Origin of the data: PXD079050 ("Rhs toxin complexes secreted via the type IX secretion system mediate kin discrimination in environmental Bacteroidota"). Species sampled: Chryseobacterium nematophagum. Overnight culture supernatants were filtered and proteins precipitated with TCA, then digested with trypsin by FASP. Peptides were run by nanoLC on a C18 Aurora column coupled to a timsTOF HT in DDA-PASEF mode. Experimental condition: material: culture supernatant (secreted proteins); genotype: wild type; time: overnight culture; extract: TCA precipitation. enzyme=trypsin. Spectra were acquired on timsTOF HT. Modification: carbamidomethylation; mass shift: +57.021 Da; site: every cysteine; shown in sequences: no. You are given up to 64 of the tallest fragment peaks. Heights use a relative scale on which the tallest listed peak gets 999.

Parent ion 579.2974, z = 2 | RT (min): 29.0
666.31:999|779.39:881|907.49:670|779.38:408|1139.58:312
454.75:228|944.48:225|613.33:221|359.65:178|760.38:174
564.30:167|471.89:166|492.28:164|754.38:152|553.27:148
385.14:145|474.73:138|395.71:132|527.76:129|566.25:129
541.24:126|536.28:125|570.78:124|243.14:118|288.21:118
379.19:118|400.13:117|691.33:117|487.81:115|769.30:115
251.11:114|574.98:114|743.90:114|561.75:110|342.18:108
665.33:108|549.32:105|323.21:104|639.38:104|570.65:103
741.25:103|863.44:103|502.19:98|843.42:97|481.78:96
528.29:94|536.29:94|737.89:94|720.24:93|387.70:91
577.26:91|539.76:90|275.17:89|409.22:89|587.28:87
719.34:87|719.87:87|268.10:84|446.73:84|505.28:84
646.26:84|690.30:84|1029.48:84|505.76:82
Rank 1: SYKIFDEAGK
Assignment confidence: 99%
Molecular formula: C53H80N12O17 | Monoisotopic mass: 1156.5764 Da | Matched intensity: 30% | Backbone bonds with an ion: 5 of 9 | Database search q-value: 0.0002 | Order taken from the database: S1-Y2, F5-D6, A8-K10
Fragment assignments:
m/z 275.17: y_3
m/z 666.31: y_6
m/z 779.39: y_7
m/z 907.49: y_8
m/z 492.28: b_4
m/z 754.38: b_6
m/z 570.78: precursor-17^2+